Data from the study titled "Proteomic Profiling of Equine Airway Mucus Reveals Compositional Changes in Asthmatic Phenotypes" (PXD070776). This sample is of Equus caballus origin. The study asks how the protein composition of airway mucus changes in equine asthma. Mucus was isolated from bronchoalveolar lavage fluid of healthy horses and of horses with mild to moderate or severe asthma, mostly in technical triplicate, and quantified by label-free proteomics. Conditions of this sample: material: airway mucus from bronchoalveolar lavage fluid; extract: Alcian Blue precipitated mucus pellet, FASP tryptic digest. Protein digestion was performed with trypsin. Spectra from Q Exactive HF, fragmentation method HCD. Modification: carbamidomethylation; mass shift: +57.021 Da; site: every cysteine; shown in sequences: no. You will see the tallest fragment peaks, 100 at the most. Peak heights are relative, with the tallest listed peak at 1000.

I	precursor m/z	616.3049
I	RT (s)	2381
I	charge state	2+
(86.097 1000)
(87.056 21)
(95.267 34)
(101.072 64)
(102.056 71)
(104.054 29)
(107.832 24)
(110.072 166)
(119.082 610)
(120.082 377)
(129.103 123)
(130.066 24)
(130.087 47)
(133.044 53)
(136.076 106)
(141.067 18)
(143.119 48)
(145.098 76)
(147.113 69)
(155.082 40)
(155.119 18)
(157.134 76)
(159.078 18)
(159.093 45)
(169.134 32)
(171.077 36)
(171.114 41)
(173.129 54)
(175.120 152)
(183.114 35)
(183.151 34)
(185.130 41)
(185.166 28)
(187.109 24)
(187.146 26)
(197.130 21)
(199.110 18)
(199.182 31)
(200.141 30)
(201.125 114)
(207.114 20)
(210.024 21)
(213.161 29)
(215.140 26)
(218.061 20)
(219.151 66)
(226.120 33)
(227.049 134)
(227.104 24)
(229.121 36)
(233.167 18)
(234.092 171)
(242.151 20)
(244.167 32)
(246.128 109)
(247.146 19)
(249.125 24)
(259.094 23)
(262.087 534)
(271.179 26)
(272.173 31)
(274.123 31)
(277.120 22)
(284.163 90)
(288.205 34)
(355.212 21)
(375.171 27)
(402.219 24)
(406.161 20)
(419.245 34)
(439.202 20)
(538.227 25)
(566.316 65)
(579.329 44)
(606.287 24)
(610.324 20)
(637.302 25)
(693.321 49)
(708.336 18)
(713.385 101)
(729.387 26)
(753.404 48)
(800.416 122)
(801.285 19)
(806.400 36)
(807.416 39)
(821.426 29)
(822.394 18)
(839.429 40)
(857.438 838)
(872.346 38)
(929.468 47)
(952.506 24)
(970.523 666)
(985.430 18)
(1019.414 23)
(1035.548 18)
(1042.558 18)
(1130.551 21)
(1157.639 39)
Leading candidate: TCIGSFFMLR (99%)
Monoisotopic mass: 1230.5889 Da
Precursor mass error: +5.1 ppm
Neutral mass: 1230.595 Da
Order not fixed by the main ion series: none
Annotation: 86.097 is imm. L/I, 857.438 is y7, 970.523 is y8, 262.087 is b2, 120.082 is imm. F, 234.092 is a2, 175.120 is y1, 800.416 is y6, 246.128 is internal-CI-CO, 713.385 is y5, 566.316 is y4, 133.044 is imm. C(cam), 143.119 is internal-IG-CO, 171.114 is internal-IG, 839.429 is y7-H2O, 419.245 is y3, 288.205 is y2, 274.123 is internal-CI, 104.054 is imm. M, 375.171 is b3, 271.179 is y2-NH3, 952.506 is y8-H2O, 402.219 is y3-NH3, 1130.551 is y9, 439.202 is internal-GSFF